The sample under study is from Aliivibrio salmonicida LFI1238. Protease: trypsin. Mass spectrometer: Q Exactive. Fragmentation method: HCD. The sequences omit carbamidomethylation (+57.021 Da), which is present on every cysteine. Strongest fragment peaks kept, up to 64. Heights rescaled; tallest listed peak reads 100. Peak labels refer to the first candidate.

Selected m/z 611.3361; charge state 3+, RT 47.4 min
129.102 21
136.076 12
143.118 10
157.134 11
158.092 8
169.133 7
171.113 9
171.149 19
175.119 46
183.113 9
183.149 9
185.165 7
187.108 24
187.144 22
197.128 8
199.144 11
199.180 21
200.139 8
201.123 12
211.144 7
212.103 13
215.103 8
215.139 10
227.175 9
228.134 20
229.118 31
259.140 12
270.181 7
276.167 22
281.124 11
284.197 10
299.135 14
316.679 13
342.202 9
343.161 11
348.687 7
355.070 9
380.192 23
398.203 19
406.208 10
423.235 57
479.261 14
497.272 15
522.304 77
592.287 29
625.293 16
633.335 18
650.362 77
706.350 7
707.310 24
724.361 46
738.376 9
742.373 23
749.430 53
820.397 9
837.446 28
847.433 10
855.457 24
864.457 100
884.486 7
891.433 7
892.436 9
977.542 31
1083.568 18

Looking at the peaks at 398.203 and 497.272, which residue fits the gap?
The distance between the peaks is 99.069, which fits the residue mass of valine (V), 99.068.

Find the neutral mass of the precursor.
Multiplying (m/z − 1.00728) by 3 gives a neutral mass of 1830.986 Da.

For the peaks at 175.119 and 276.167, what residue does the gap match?
The spacing of 101.048 matches threonine (T), whose residue mass is 101.048.

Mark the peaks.
175.119: y1 +R; 276.167: y2 +T; 423.235: y3 +F; 522.304: y4 +V; 650.362: y5 +Q; 749.430: y6 +V; 864.457: y7 +D; 977.542: y8 +I; 197.128: b2 +VP; 398.203: b4 +NS; 497.272: b5 +V; 742.373: b8 +SGT; 855.457: b9 +I; 1083.568: b11 +ID; 158.092: y1-NH3; 259.140: y2-NH3; 406.208: y3-NH3; 633.335: y5-NH3; 316.679: y5-H2O^2; 847.433: y7-NH3; 380.192: b4-H2O; 479.261: b5-H2O; 724.361: b8-H2O; 837.446: b9-H2O; 169.133: a2; 187.108: internal SV; 187.144: internal TI-CO; 200.139: internal VQ-CO; 201.123: internal ID-CO; 212.103: internal PN; 215.103: internal DV; 215.139: internal TI; 228.134: internal VQ; 229.118: internal ID; 281.124: internal PNS-H2O; 299.135: internal PNS; 342.202: internal IID; 343.161: internal DVQ

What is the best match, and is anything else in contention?
  VPNSVSGTIIDVQVFTR [99%]
Probable co-eluting peptide: ILGLQDSPIAIDGTCVR, 3+, precursor 609.99. Ions: 227.175: b2; 284.197: b3; 592.287: y5; 707.310: y6; 820.397: y7; 891.433: y8